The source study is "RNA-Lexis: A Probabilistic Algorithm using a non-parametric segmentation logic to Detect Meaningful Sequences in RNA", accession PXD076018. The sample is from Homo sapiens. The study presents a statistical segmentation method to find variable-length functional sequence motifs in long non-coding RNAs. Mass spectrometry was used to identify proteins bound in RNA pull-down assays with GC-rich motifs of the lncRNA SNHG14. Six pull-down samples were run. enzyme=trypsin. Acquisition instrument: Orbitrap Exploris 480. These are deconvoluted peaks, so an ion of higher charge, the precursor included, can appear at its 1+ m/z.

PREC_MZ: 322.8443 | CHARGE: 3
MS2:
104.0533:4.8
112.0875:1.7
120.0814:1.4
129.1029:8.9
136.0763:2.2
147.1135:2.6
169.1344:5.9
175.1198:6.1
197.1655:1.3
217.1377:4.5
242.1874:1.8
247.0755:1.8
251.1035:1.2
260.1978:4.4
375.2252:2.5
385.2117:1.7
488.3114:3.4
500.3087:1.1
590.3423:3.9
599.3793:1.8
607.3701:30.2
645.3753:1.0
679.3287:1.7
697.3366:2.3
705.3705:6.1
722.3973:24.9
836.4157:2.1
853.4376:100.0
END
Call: IMDYIRR
Reliability: 99%
Modified residues: none
Monoisotopic mass: 965.5117 Da
Mass error: -0.6 ppm
Explained intensity: 81%
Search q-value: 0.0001
From protein: 5'-3' exoribonuclease 2 (XRN2, Q9H0D6)
Location: 208-214
Protein's organism: Homo sapiens
Assignments: immonium M (104.0533), immonium R-NH3 (112.0875), immonium Y (136.0763), y1 (175.1198), a2 (217.1377), int. MD (247.0755), y4-NH3 (590.3423), y4 (607.3701), y5-NH3 (705.3705), y5 (722.3973), y6-NH3 (836.4157), y6 (853.4376)